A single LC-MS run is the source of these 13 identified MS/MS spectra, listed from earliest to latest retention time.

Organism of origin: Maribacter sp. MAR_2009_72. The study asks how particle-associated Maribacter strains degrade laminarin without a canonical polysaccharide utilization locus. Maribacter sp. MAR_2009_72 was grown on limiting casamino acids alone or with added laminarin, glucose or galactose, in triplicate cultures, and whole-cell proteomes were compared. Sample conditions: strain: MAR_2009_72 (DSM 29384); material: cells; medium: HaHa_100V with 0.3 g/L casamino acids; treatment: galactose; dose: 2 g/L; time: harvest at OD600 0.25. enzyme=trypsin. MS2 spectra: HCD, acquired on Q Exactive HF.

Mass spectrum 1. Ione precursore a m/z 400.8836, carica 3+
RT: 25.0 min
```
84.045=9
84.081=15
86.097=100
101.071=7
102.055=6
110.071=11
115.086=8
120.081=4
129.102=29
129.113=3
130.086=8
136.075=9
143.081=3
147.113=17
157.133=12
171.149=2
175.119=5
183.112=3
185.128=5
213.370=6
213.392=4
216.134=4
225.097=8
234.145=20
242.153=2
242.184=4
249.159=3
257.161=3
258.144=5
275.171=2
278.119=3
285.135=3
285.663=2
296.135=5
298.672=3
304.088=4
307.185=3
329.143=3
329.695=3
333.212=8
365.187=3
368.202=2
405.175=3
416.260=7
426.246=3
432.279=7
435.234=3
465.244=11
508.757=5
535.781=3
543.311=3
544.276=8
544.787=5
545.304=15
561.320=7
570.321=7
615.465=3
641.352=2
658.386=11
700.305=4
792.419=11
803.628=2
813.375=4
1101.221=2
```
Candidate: IASHFEQLQK [confident, 99%]
Theoretical neutral mass: 1199.6299 Da
Cleavages seen: 7 of 9
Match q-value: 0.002
Observed mass: 1199.629 Da
Assigned peaks: 86.097 = L/I immonium; 129.102 = y1-H2O; 147.113 = y1; 84.081 = K-NH3 immonium; 157.133 = a2; 110.071 = H immonium; 465.244 = y7^2+; 792.419 = y6; 84.045 = E-H2O immonium; 225.097 = int(SH); 544.276 = y9^2+; 130.086 = y1-NH3; 101.071 = Q immonium; 102.055 = E immonium; 508.757 = y8^2+; 296.135 = int(ASH); 258.144 = y2-NH3; 185.128 = b2; 813.375 = b7; 120.081 = F immonium; 405.175 = int(FEQ); 285.135 = int(HF); 257.161 = y2-H2O; 275.171 = y2

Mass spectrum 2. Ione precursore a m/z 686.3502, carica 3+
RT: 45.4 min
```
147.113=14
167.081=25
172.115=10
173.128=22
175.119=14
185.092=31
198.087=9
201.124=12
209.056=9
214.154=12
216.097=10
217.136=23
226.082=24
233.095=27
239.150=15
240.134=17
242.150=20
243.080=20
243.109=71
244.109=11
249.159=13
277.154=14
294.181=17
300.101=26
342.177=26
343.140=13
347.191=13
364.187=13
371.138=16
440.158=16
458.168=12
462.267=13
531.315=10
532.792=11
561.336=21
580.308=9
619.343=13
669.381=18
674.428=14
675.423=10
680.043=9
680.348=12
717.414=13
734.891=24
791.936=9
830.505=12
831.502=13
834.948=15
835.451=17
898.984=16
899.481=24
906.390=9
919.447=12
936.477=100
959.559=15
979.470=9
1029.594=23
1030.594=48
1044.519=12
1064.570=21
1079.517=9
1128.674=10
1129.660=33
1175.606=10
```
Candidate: EMGASLYLQKPSSYNQLK [fairly confident, 90%]
Theoretical neutral mass: 2056.0299 Da
Cleavages seen: 6 of 17
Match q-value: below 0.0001
Observed mass: 2056.029 Da
Assigned peaks: 936.477 = y8; 233.095 = a2; 300.101 = b3-H2O; 734.891 = y12^2+; 899.481 = y16^2+ isotope; 1064.570 = y9; 243.080 = b2-H2O; 835.451 = y14^2+ isotope; 371.138 = b4-H2O; 898.984 = y16^2+; 834.948 = y14^2+; 147.113 = y1; 364.187 = int(SLY); 458.168 = b5-H2O; 919.447 = y8-NH3; 680.348 = p-H2O^3+; 532.792 = y9^2+; 216.097 = int(GAS); 1175.606 = y10-NH3; 198.087 = int(GAS-H2O)
Likely also present: NQVAQLSVAIAEK [z=2] - 243.109 = b2; 342.177 = b3; 347.191 = y3; 531.315 = y5; 717.414 = y7; 1029.594 = y10

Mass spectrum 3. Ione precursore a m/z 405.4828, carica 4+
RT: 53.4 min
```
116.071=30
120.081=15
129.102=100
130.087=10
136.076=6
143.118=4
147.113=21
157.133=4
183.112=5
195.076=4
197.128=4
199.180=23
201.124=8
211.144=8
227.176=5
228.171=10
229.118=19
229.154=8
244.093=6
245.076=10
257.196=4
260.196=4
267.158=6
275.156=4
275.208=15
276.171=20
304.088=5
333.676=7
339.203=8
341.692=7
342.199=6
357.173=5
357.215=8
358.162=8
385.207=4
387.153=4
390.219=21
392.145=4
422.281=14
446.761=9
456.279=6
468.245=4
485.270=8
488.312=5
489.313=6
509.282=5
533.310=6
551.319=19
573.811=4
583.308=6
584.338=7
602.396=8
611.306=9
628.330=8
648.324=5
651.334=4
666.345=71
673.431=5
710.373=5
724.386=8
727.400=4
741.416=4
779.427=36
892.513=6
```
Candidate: QLDELKLERSIFK [fairly confident, 90%]
Theoretical neutral mass: 1617.9090 Da
Cleavages seen: 5 of 12
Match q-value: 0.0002
Observed mass: 1617.902 Da
Assigned peaks: 129.102 = y1-H2O; 779.427 = y6; 147.113 = y1; 390.219 = y6^2+; 120.081 = F immonium; 130.087 = y1-NH3; 446.761 = y7^2+; 485.270 = b8^2+; 892.513 = y7; 710.373 = b6-NH3; 357.173 = b3; 727.400 = b6

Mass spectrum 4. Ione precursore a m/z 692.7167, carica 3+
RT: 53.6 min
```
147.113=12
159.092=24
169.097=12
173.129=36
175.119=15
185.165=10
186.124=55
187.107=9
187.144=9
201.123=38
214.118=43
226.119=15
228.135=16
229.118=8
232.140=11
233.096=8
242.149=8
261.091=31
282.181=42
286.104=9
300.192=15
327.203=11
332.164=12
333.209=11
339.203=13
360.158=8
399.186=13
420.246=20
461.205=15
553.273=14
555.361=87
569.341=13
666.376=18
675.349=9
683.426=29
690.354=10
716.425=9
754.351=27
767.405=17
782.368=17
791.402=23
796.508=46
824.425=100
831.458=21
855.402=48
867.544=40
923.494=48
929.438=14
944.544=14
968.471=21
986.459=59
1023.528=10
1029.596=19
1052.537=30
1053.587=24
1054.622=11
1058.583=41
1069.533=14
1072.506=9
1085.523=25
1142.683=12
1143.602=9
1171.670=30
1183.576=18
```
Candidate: VNKINPDNQWAIQPLIGR [confident, 99%]
Theoretical neutral mass: 2075.1276 Da
Cleavages seen: 9 of 17
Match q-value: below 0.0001
Observed mass: 2075.128 Da
Assigned peaks: 555.361 = y5; 186.124 = a2; 923.494 = y16-NH3^2+; 796.508 = y7; 214.118 = b2; 867.544 = y8; 683.426 = y6; 159.092 = W immonium; 175.119 = y1; 569.341 = b5; 339.203 = int(IQP); 232.140 = y2; 1023.528 = b9
Likely also present: SLMEVGTLTNYR [z=2] - 201.123 = b2; 332.164 = b3; 461.205 = b4; 553.273 = y4; 767.405 = y6; 824.425 = y7; 1052.537 = y9; 1183.576 = y10

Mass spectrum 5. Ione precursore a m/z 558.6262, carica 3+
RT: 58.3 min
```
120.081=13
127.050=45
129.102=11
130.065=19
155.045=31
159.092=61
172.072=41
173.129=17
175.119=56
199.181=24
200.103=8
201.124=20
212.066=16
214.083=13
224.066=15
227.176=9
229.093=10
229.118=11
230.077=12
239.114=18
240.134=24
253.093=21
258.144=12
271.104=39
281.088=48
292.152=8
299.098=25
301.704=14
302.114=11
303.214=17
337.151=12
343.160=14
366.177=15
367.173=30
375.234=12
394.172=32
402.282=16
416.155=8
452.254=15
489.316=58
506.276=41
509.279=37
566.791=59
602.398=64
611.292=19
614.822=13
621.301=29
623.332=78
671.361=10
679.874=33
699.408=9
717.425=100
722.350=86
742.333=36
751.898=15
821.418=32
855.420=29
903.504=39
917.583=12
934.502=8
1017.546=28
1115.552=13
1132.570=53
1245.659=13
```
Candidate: GNGSLLDNWDLSVKR [confident, 99%]
Theoretical neutral mass: 1672.8533 Da
Cleavages seen: 13 of 14
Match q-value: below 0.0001
Observed mass: 1672.857 Da
Assigned peaks: 717.425 = y6; 623.332 = y10^2+; 602.398 = y5; 159.092 = W immonium; 566.791 = y9^2+; 489.316 = y4; 175.119 = y1; 1132.570 = y9; 172.072 = b2; 903.504 = y7; 509.279 = y8^2+; 679.874 = y11^2+; 155.045 = b2-NH3; 1017.546 = y8; 299.098 = b4-NH3; 199.181 = int(LL-CO); 240.134 = int(GSL-H2O); 201.124 = int(SL); 303.214 = y2; 173.129 = int(SL-CO); 402.282 = y3; 212.066 = b3-NH3; 751.898 = y13^2+; 452.254 = y7^2+; 301.704 = y5^2+; 343.160 = int(LDN); 1115.552 = y9-NH3; 1245.659 = y10; 614.822 = y10-NH3^2+; 230.077 = int(DN); 258.144 = int(GSL); 229.118 = int(LD); 302.114 = int(WD); 229.093 = b3; 671.361 = y11-NH3^2+; 227.176 = int(LL); 699.408 = y6-H2O; 416.155 = int(DNW)
Likely also present: THQPFMLVTDMSLR [z=3] - 239.114 = b2; 367.173 = b3; 375.234 = y3; 506.276 = y4; 611.292 = b5; 621.301 = y5; 722.350 = y6; 742.333 = b6; 821.418 = y7; 855.420 = b7; 934.502 = y8

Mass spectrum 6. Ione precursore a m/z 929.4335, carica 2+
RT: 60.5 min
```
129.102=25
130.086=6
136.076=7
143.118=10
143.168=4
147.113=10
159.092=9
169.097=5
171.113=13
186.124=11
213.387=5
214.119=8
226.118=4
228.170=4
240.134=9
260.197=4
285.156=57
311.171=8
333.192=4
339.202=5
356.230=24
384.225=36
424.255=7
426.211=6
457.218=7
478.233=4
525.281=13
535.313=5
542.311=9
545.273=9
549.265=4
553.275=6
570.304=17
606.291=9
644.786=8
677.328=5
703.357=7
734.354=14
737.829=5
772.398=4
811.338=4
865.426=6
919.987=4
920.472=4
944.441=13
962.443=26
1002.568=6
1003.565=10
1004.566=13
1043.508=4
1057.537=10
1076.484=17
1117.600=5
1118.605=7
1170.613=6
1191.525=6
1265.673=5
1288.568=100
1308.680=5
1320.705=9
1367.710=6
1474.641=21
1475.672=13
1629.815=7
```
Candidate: GINVWPDNPMGAGAEAMK [confident, 99%]
Theoretical neutral mass: 1856.8549 Da
Cleavages seen: 13 of 17
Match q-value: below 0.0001
Observed mass: 1856.852 Da
Assigned peaks: 1288.568 = y13; 285.156 = b3; 384.225 = b4; 962.443 = y10; 129.102 = y1-H2O; 356.230 = a4; 1474.641 = y14; 1076.484 = y11; 570.304 = b5; 734.354 = y8; 171.113 = b2; 944.441 = y10-H2O; 186.124 = int(NV-CO); 143.118 = a2; 147.113 = y1; 606.291 = y6; 542.311 = a5; 159.092 = W immonium; 214.119 = int(NV); 644.786 = y13^2+; 1191.525 = y12; 130.086 = y1-NH3; 553.275 = b5-NH3; 737.829 = y14^2+; 677.328 = y7; 549.265 = y5; 478.233 = y4
Likely also present: TESNQEILGDINPDWK [z=2] - 333.192 = y2; 545.273 = y4; 772.398 = y6; 1057.537 = y9; 1170.613 = y10

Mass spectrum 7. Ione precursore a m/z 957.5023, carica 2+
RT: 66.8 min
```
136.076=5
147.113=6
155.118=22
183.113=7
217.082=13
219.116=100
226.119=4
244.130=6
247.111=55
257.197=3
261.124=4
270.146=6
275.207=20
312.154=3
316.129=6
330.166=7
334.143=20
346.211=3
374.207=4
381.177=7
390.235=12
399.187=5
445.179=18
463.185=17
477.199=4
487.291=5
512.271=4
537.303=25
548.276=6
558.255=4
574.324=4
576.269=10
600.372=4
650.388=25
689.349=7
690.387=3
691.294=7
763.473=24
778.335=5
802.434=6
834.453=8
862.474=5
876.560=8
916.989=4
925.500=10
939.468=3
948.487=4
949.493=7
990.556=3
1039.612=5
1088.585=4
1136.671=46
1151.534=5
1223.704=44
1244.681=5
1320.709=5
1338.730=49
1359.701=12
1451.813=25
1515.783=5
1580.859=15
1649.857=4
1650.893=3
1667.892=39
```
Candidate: M(ox)VSELDSPYILLFDKK [confident, 99%]
Theoretical neutral mass: 1912.9856 Da
Cleavages seen: 14 of 15
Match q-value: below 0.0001
Observed mass: 1912.990 Da
Assigned peaks: 219.116 = a2; 247.111 = b2; 1338.730 = y11; 1136.671 = y9; 1223.704 = y10; 1667.892 = y14; 1451.813 = y12; 650.388 = y5; 537.303 = y4; 763.473 = y6; 275.207 = y2; 334.143 = b3; 445.179 = b4-H2O; 463.185 = b4; 1580.859 = y13; 217.082 = int(SE); 390.235 = y3; 576.269 = b5; 925.500 = p-CH4SO^2+; 876.560 = y7; 834.453 = y14^2+; 691.294 = b6; 183.113 = b2-CH4SO; 330.166 = int(SEL); 316.129 = b3-H2O; 548.276 = a5; 244.130 = int(DK); 270.146 = b3-CH4SO; 147.113 = y1; 399.187 = b4-CH4SO; 136.076 = Y immonium; 1320.709 = y11-H2O; 778.335 = b7; 1151.534 = b10; 487.291 = int(PYIL); 1039.612 = y8; 948.487 = p-H2O^2+; 512.271 = b5-CH4SO; 261.124 = int(PY); 600.372 = int(PYILL); 374.207 = int(PYI); 558.255 = b5-H2O; 257.197 = y2-H2O; 312.154 = int(SEL-H2O)

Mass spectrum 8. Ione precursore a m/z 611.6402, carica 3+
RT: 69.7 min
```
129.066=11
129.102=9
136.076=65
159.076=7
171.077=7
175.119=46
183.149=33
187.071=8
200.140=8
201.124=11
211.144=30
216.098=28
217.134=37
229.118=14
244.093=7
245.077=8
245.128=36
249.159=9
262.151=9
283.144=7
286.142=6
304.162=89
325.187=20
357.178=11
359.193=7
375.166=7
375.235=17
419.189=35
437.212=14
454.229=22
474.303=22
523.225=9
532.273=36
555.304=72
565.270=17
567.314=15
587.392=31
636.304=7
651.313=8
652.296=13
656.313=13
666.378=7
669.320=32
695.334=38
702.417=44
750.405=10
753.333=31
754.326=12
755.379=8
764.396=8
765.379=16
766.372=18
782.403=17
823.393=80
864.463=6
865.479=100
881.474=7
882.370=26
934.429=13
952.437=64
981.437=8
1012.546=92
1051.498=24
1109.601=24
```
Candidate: TNPLNELVEGAYIDER [confident, 99%]
Theoretical neutral mass: 1831.8952 Da
Cleavages seen: 11 of 15
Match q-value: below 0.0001
Observed mass: 1831.899 Da
Assigned peaks: 304.162 = y2; 823.393 = y7; 136.076 = Y immonium; 952.437 = y8; 175.119 = y1; 695.334 = y5; 532.273 = y4; 419.189 = y3; 183.149 = int(PL-CO); 669.320 = b6; 211.144 = int(PL); 216.098 = b2; 1051.498 = y9; 454.229 = int(PLNE); 325.187 = int(NPL); 766.372 = y6; 782.403 = b7; 765.379 = b7-NH3; 567.314 = int(PLNEL); 229.118 = int(VE); 934.429 = y8-H2O; 652.296 = b6-NH3; 357.178 = int(LNE); 129.066 = int(GA); 201.124 = int(VE-CO); 651.313 = b6-H2O; 764.396 = b7-H2O; 187.071 = int(EG); 245.077 = int(DE); 244.093 = int(NE); 159.076 = int(EG-CO); 881.474 = b8; 666.378 = int(PLNELV); 286.142 = int(VEG)

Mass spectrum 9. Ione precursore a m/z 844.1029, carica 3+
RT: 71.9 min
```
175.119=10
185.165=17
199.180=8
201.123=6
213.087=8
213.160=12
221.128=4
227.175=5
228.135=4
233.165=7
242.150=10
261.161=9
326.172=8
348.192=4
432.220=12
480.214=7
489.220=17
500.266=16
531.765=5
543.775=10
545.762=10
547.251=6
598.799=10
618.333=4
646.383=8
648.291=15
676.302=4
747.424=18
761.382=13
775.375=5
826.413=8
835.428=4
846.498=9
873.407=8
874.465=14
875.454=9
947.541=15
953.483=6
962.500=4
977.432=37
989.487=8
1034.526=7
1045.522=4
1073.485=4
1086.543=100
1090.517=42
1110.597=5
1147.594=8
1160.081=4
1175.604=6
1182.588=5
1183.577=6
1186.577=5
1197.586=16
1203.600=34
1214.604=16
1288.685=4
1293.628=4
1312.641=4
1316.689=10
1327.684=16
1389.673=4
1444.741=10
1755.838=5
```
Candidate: QRFDEVSDLIIQPDIITDQER [fairly confident, 90%]
Theoretical neutral mass: 2529.2711 Da
Cleavages seen: 13 of 20
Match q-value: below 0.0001
Observed mass: 2529.287 Da
Assigned peaks: 1086.543 = y9; 1090.517 = b9; 977.432 = b8; 1203.600 = b10; 489.220 = b8^2+; 1214.604 = y10; 1327.684 = y11; 648.291 = y5; 874.465 = y7; 761.382 = y6; 432.220 = y3; 175.119 = y1; 242.150 = int(IQ); 545.762 = b9^2+; 1444.741 = b12; 1316.689 = b11; 598.799 = y10-H2O^2+; 543.775 = y9^2+; 989.487 = y8; 326.172 = int(PDI); 213.087 = int(PD); 199.180 = int(LI-CO); 480.214 = b8-H2O^2+; 1175.604 = a10; 227.175 = int(LI); 775.375 = b6; 1186.577 = b10-NH3; 1073.485 = b9-NH3; 676.302 = b5; 1288.685 = a11

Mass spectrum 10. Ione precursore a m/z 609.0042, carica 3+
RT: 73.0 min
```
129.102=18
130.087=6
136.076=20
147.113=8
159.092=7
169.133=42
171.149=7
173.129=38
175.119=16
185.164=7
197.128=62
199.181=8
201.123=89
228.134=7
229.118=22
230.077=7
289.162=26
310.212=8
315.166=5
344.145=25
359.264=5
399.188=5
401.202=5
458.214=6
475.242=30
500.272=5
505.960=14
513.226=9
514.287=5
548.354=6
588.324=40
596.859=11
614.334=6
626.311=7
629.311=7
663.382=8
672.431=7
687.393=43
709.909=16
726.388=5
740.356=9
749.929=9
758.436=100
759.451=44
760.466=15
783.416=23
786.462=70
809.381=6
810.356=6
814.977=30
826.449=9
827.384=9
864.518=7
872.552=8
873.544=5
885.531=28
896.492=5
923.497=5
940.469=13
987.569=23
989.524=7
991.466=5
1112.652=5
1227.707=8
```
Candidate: SLNPTAENIVVVIWNR [confident, 99%]
Theoretical neutral mass: 1823.9894 Da
Cleavages seen: 11 of 15
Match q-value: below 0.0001
Observed mass: 1823.991 Da
Assigned peaks: 201.123 = b2; 786.462 = y6; 687.393 = y5; 588.324 = y4; 173.129 = a2; 475.242 = y3; 885.531 = y7; 289.162 = y2; 175.119 = y1; 940.469 = b9; 827.384 = b8; 513.226 = int(PTAEN); 159.092 = W immonium; 626.311 = int(PTAENI); 810.356 = b8-NH3; 809.381 = b8-H2O; 458.214 = y3-NH3; 1112.652 = y9; 399.188 = int(PTAE); 315.166 = b3

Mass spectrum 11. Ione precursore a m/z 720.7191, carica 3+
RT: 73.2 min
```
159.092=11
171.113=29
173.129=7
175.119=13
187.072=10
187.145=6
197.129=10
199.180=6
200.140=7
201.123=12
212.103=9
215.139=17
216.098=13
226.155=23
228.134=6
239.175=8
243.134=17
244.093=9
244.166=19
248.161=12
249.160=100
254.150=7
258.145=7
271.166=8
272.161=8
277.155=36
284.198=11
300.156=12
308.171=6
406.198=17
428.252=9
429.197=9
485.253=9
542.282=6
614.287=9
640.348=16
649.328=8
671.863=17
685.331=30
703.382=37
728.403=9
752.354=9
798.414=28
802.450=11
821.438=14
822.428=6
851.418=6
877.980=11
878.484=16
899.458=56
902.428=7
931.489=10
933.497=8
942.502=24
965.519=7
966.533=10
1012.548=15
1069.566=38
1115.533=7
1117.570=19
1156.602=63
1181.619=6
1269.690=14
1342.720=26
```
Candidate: YLELGELPKWEVPNMLTK [confident, 99%]
Theoretical neutral mass: 2159.1337 Da
Cleavages seen: 10 of 17
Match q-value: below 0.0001
Observed mass: 2159.135 Da
Assigned peaks: 249.160 = a2; 703.382 = y6; 277.155 = b2; 1342.720 = y11; 942.502 = y16^2+; 1117.570 = y9; 671.863 = y11^2+; 406.198 = b3; 878.484 = y15^2+ isotope; 640.348 = int(PKWEV); 821.438 = y14^2+; 248.161 = y2; 300.156 = int(ELG); 877.980 = y15^2+; 802.450 = y7; 159.092 = W immonium; 931.489 = y8; 429.197 = int(ELGE); 728.403 = y12^2+; 933.497 = y16-H2O^2+
Likely also present: VALSGLTIAEYFR [z=2] - 171.113 = b2; 175.119 = y1; 284.198 = b3; 428.252 = b5; 485.253 = y3; 685.331 = y5; 798.414 = y6; 899.458 = y7; 1012.548 = y8; 1069.566 = y9; 1156.602 = y10; 1269.690 = y11

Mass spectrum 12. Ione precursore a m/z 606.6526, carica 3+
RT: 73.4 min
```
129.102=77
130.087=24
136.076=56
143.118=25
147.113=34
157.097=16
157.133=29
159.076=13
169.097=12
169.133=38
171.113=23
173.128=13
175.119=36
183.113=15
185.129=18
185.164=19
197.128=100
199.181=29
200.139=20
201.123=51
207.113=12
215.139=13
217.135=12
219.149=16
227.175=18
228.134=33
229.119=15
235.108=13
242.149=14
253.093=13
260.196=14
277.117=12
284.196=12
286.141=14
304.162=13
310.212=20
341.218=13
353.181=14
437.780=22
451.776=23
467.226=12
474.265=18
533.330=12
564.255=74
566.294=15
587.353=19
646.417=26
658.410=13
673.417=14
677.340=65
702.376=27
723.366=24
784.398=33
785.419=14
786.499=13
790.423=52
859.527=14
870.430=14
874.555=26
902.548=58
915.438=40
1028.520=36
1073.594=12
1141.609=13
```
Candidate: KGLSPWDMIILSNMGR [fairly confident, 90%]
Theoretical neutral mass: 1816.9328 Da
Cleavages seen: 7 of 15
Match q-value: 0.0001
Observed mass: 1816.936 Da
Assigned peaks: 564.255 = y5; 677.340 = y6; 790.423 = y7; 915.438 = b8; 175.119 = y1; 1028.520 = b9; 784.398 = b7; 242.149 = b5^2+; 1141.609 = b10; 169.097 = b2-NH3

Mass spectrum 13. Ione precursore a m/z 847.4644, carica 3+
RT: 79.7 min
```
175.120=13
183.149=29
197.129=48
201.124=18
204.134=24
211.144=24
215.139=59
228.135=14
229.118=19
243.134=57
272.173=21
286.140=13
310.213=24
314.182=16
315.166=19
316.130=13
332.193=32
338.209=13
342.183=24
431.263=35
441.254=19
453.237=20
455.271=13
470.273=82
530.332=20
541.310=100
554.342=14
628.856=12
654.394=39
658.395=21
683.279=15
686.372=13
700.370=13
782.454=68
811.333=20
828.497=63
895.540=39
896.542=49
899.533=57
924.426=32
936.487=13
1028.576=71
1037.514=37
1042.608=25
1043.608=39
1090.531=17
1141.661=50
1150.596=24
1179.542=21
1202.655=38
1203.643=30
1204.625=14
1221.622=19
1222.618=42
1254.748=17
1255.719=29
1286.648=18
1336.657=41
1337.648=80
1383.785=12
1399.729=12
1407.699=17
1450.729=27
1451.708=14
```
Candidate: VPIMIDSSKWEIIEAGLQVVQGK [fairly confident, 85%]; VPLMIDSSKWEIIEAGLQVVQGK [doubtful, 15%]
Theoretical neutral mass: 2539.3720 Da
Cleavages seen: 15 of 22
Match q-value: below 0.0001
Observed mass: 2539.371 Da
Assigned peaks (first sequence): 1028.576 = y10; 828.497 = y8; 899.533 = y9; 1141.661 = y11; 197.129 = b2; 431.263 = y4; 332.193 = y3; 310.213 = b3; 342.183 = int(PIM); 204.134 = y2; 658.395 = y6; 530.332 = y5; 315.166 = y3-NH3; 441.254 = b4; 1286.648 = b11; 1254.748 = y12; 314.182 = y3-H2O; 554.342 = b5; 700.370 = b12^2+; 455.271 = int(PIMI); 1383.785 = y13; 1399.729 = b12